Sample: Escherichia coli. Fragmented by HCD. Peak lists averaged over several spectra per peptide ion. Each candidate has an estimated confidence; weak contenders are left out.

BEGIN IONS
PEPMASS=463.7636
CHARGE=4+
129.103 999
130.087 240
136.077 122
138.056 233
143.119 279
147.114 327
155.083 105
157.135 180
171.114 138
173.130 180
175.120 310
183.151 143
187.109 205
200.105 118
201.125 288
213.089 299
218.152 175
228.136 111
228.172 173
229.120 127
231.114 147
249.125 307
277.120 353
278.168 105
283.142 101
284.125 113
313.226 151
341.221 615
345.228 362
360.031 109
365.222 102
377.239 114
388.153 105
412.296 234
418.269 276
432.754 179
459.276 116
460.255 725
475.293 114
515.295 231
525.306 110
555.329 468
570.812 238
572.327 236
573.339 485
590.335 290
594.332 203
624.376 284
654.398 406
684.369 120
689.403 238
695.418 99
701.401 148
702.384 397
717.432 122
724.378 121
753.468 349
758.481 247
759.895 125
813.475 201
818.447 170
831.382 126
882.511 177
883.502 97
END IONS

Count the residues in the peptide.
Its length is 17 residues.

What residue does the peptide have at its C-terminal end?
Residue: lysine (K).

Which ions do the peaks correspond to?
y1 147.11
y2 218.15
y4 418.27
y5 555.33
y5++ 278.17
y6 654.40
y7 753.47
y7++ 377.24
y8 882.51
y9++ 515.30
b2 228.17
b4 412.30
b6 624.38
b7 695.42
y1-H2O 129.10
y1-NH3 130.09
y2-NH3 201.13
y3-H2O 313.23
y8-H2O++ 432.75
y10-NH3++ 570.81
internal-PDA 284.13
y8 M+1 883.50

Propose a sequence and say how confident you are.
VKALPDAQFEVVHSLAK (confident, 99%)

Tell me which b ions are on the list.
b2, b4, b6 and b7.

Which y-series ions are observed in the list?
y1, y2, y4, y5, y6, y7, y8 and y9.

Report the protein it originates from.
Aspartate--ammonia ligase (asnA, P00963), residues 59 to 75.

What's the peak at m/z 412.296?
m/z 412.296 is assigned as b4, that is, the first 4 residues (VKAL), charge 1+.